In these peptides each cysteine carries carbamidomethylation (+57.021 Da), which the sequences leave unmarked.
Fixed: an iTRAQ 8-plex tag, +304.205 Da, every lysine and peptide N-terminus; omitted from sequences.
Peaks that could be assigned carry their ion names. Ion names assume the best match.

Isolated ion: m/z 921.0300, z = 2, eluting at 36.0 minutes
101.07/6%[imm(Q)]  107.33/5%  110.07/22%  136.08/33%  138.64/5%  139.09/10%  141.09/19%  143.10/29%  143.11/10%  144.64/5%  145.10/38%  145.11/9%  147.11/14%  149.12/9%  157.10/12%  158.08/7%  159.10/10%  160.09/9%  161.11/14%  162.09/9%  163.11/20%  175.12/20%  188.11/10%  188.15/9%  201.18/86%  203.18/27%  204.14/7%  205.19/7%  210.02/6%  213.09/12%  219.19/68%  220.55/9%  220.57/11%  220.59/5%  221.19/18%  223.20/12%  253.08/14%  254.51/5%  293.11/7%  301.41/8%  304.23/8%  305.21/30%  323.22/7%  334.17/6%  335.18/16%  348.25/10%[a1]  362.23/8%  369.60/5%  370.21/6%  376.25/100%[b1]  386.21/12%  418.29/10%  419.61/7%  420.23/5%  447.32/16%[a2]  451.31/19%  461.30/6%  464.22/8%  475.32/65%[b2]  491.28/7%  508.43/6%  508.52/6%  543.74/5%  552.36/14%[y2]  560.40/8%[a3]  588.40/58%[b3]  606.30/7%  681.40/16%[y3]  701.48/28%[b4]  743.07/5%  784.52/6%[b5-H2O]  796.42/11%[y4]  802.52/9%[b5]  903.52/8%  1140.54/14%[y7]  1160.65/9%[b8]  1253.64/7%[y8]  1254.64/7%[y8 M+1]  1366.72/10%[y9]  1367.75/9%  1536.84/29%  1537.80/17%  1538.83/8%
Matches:
- AVLLTQDDEKT - 99%
PTMs: only the fixed ones
Calculated monoisotopic mass: 1840.0403 Da
Share of listed intensity explained: 31%
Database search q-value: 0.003
Source protein: VWFA domain-containing protein (C7M84_014810, A0A3R7LXG5)
Measured neutral mass: 1840.045 Da
Cleavage: one end was not made by the enzyme
Residues whose order the peaks leave open: Q6-D7, K10-T11

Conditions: The material is from Penaeus vannamei. Recorded for this sample: material: hepatopancreas; treatment: white spot syndrome virus infection; time: 12 h post infection. Peptides were produced with trypsin as the protease. The mass spectrometer was Q Exactive HF.